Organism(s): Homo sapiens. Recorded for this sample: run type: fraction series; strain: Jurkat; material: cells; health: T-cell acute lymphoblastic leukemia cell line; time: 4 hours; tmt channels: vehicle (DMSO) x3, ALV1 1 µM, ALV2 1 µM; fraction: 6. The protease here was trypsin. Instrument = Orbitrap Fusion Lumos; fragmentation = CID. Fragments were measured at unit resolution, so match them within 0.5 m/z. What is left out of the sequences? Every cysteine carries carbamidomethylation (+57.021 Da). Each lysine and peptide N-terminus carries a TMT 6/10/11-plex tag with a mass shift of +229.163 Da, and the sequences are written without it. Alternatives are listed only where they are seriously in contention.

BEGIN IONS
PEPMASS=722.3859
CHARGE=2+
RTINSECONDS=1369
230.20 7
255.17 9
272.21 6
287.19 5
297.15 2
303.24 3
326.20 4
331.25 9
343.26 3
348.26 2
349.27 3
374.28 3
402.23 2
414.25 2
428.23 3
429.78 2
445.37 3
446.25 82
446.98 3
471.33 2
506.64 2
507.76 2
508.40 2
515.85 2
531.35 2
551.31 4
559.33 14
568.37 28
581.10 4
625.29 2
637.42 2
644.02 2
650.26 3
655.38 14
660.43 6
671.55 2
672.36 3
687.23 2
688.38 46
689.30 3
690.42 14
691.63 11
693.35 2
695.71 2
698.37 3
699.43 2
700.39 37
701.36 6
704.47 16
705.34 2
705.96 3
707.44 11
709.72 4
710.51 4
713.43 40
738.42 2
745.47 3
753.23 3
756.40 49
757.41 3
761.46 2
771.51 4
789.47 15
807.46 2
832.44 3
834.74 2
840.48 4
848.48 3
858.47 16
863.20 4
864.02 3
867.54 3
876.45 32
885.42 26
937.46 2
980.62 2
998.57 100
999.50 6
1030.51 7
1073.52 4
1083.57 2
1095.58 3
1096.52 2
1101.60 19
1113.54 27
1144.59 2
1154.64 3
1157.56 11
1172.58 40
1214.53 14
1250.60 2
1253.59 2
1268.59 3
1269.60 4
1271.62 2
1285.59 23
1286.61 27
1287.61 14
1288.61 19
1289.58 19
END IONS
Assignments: 272.21 (y2) | 343.26 (y3) | 414.25 (y4) | 471.33 (y5) | 568.37 (y6) | 655.38 (y7) | 756.40 (y8) | 885.42 (y9) | 998.57 (y10) | 1113.54 (y11) | 331.25 (b1) | 446.25 (b2) | 559.33 (b3) | 688.38 (b4) | 789.47 (b5) | 876.45 (b6) | 1030.51 (b8) | 1101.60 (b9) | 1172.58 (b10) | 1269.60 (b11) | 255.17 (y2-NH3) | 326.20 (y3-NH3) | 551.31 (y6-NH3) | 637.42 (y7-H2O) | 738.42 (y8-H2O) | 867.54 (y9-H2O) | 1095.58 (y11-H2O) | 428.23 (b2-H2O) | 771.51 (b5-H2O) | 858.47 (b6-H2O) | 1083.57 (b9-H2O) | 1154.64 (b10-H2O) | 303.24 (a1) | 531.35 (a3) | 660.43 (a4) | 848.48 (a6) | 1144.59 (a10) | 713.43 (parent-H2O(2+)) | 689.30 (b4 isotope) | 757.41 (y8 isotope) | 999.50 (y10 isotope)
Proposed peptide: TDLETSPGAAPR - 0.99
Calculated mass: 1442.7568 Da; Precursor error: +0.3 ppm; Bond coverage: 11 of 11; Residues whose order the peaks leave open: none